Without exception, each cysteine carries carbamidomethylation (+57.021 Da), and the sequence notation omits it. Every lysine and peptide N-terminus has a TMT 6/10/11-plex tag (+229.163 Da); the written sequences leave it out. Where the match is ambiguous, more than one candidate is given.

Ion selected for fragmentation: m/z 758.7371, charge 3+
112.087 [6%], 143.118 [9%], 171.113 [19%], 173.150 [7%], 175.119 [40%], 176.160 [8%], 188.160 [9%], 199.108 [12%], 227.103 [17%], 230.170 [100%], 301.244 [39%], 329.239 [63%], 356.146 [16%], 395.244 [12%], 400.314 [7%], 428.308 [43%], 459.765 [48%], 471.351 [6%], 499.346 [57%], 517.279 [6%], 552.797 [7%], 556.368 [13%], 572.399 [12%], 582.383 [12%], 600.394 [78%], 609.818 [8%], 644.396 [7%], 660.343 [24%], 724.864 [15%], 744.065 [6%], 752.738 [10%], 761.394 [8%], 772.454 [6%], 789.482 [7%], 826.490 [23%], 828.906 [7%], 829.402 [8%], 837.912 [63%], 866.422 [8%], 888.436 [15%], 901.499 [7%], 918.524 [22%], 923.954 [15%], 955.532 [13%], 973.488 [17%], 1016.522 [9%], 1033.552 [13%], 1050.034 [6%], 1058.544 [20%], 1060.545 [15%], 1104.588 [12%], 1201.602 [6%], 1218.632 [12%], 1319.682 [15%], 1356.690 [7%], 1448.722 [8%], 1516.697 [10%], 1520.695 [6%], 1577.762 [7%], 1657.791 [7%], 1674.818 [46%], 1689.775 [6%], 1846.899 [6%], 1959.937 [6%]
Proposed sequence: VVATPEETNADEQKER (secure, 99%)
Mods: only the fixed ones
Elemental formula: C90[13C]8H162N24[15N]2O35
Theoretical neutral mass: 2273.1905 Da
Mass error: -0.5 ppm
Taxon: Drosophila melanogaster
Neutral mass: 2273.189 Da
Residues whose order the peaks leave open: Q13-E15
Identified fragments: 175.119: y1 +R, 789.482: y4 +QKE, 395.244: y4 2+, 918.524: y5 +E, 459.765: y5 2+, 1033.552: y6 +D, 517.279: y6 2+, 1104.588: y7 +A, 552.797: y7 2+, 1218.632: y8 +N, 609.818: y8 2+, 1319.682: y9 +T, 660.343: y9 2+, 1448.722: y10 +E, 724.864: y10 2+, 1577.762: y11 +E, 1674.818: y12 +P, 837.912: y12 2+, 888.436: y13 2+ +T, 1846.899: y14 +A, 923.954: y14 2+, 973.488: y15 2+ +V, 329.239: b1 +V, 428.308: b2 +V, 499.346: b3 +A, 600.394: b4 +T, 826.490: b6 +PE, 955.532: b7 +E, 1356.690: b11, 644.396: y3-NH3, 772.454: y4-NH3, 901.499: y5-NH3, 1016.522: y6-NH3, 1201.602: y8-NH3, 1657.791: y12-NH3, 828.906: y12-H2O 2+, 829.402: y12-NH3 2+, 582.383: b4-H2O, 301.244: a1, 400.314: a2, 471.351: a3, 572.399: a4, 752.738: precursor-H2O 3+, 143.118: internal-VA-CO, 171.113: internal-VA, 199.108: internal-TP, 227.103: internal-PE, 356.146: internal-PEE, 112.087: Imm-R-NH3, 230.170: intact tag

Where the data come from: This sample is of Drosophila melanogaster origin. Conditions of this sample: extract: iPOND streptavidin pull-down of EdU-labelled nascent chromatin; multiplexed conditions: EdU pulse and thymidine chase replicates. Digested with trypsin. How were the ions fragmented? By HCD.